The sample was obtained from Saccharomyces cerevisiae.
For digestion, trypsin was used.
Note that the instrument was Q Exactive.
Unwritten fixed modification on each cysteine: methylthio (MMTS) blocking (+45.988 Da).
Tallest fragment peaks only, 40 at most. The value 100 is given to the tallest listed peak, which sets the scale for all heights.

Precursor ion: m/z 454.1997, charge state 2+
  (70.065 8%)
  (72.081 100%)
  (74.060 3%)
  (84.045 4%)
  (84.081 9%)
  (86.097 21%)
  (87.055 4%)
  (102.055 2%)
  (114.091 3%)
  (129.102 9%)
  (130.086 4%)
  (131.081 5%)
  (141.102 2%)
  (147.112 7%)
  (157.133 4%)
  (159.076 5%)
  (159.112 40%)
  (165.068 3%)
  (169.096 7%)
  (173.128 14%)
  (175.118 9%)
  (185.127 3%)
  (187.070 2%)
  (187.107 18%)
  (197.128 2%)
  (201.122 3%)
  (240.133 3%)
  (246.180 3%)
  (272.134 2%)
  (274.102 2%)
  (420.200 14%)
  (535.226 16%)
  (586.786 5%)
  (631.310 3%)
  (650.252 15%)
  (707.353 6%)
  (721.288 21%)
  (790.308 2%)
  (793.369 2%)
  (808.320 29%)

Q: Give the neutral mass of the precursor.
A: Result 906.385 Da; calc: (m/z − 1.00728) × 2.

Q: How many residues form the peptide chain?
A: 8 residues in total.

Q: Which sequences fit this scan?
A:
1) VSADDMNR	confident, 99%

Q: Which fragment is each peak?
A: 72.081 (imm V); 87.055 (imm N); 131.081 (internal-SA-CO); 159.076 (internal-SA); 159.112 (a2); 169.096 (b2-H2O); 175.118 (y1); 187.070 (internal-AD); 187.107 (b2); 240.133 (b3-H2O); 272.134 (y2-NH3); 274.102 (internal-SAD); 420.200 (y3); 535.226 (y4); 650.252 (y5); 721.288 (y6); 790.308 (y7-H2O); 808.320 (y7)

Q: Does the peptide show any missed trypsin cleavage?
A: None present.

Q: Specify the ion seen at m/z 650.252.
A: Peak at m/z 650.252, assigned y5: the last 5 residues (DDMNR), charge 1+.